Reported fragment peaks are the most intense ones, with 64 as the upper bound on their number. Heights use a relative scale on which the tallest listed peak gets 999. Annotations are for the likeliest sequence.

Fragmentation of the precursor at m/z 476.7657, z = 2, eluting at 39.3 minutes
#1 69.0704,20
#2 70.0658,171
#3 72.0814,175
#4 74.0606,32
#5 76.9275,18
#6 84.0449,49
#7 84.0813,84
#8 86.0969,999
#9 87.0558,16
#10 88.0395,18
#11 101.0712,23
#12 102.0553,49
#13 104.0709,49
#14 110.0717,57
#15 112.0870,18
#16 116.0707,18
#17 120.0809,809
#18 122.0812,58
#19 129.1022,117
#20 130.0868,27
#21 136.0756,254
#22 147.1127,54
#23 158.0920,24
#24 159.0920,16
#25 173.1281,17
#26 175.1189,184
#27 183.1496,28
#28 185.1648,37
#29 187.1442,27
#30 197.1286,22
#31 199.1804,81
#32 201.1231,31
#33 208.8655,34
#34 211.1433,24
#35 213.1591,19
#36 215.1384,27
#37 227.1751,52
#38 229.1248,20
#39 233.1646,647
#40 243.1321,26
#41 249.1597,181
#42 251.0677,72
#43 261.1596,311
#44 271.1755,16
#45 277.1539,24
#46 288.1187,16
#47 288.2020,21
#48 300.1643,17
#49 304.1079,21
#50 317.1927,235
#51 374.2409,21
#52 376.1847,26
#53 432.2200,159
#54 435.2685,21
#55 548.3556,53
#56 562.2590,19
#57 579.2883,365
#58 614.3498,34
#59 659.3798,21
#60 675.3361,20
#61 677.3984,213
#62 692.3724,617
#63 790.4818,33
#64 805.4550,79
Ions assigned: {"175.1189": "y1 +R", "317.1927": "y3 +AA", "432.2200": "y4 +D", "579.2883": "y5 +F", "692.3724": "y6 +L", "805.4550": "y7 +L", "261.1596": "b2 +FL", "374.2409": "b3 +L", "158.0920": "y1-NH3", "300.1643": "y3-NH3", "562.2590": "y5-NH3", "233.1646": "a2", "199.1804": "LL-CO internal", "227.1751": "LL internal", "376.1847": "LFD internal", "86.0969": "L/I immonium", "88.0395": "D immonium", "112.0870": "R-NH3 immonium", "120.0809": "F immonium"}
Call: FLLFDAAR, 99%
Mods: none
Elemental formula: C46H69N11O11
Theoretical neutral mass: 951.5178 Da
Error: -1.0 ppm
Measured neutral mass: 951.517 Da
Order not shown by the fragments: none
Probably co-isolated: YIELFLR, charge 2, m/z 477.28; its peaks: b2 277.1539, y2 288.2020, y3 435.2685, y4 548.3556, y5 677.3984, y6 790.4818

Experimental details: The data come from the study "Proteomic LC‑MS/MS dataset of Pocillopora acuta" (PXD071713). The sample was taken from Pocillopora acuta. Pools of 10 larvae extracted with TFA and neutralised with Tris, reduced (TCEP), alkylated (chloroacetamide), trypsin-digested and C18-desalted. NanoLC on CSH C18 with a 45 min gradient, Q Exactive HF, positive ESI, Top20 DDA. Sample conditions: material: whole larvae (pool of 10); time: stage 4 settler. Protein cleavage by trypsin. MS instrument: Q Exactive HF | fragmentation: HCD.